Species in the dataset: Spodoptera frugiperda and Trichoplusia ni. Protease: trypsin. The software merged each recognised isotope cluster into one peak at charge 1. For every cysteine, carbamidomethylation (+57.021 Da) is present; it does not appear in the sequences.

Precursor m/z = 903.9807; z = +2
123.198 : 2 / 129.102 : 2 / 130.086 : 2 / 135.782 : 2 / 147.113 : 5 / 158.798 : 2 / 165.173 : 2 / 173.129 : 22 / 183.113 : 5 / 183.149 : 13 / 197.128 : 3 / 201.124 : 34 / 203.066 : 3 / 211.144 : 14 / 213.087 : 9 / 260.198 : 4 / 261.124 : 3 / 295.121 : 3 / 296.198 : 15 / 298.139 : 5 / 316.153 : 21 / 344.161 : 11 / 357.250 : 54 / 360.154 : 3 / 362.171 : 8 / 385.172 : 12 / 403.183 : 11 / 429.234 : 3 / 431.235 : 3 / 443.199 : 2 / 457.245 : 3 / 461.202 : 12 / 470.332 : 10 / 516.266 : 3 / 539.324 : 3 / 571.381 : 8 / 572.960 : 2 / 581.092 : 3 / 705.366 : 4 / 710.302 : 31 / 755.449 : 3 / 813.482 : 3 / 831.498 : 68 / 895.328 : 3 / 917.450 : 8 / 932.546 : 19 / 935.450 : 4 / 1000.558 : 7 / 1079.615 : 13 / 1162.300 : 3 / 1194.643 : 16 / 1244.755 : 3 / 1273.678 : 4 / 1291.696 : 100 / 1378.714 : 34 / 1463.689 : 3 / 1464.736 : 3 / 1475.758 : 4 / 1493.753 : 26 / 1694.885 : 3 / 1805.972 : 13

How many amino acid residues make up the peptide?
16 residues long.

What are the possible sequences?
ISLDSPDFTPYTLPLK (prob. 0.99)

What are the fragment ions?
129.10: y1-H2O, 130.09: y1-NH3, 147.11: y1, 173.13: a2, 183.11: b2-H2O, 183.15: internal-LP-CO, 201.12: b2, 203.07: internal-DS, 211.14: internal-LP, 213.09: internal-PD, 260.20: y2, 261.12: internal-PY, 296.20: b3-H2O, 298.14: internal-SLD-H2O, 316.15: internal-SLD, 344.16: internal-TPY-H2O, 357.25: y3, 360.15: internal-PDF, 362.17: internal-TPY, 403.18: internal-SLDS, 429.23: b4, 461.20: internal-PDFT, 470.33: y4, 516.27: b5, 571.38: y5, 813.48: y7-H2O, 831.50: y7, 932.55: y8, 1079.62: y9, 1194.64: y10, 1273.68: y11-H2O, 1291.70: y11, 1378.71: y12, 1475.76: y13-H2O, 1493.75: y13

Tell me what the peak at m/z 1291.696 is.
m/z 1291.696 is labelled y11, which refers to the last 11 residues (PDFTPYTLPLK), charge 1+.

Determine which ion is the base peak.
mz=1291.696; ion=y11; description=the last 11 residues (PDFTPYTLPLK), charge 1+

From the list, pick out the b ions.
b2, b4 and b5.

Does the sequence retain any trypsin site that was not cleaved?
None present.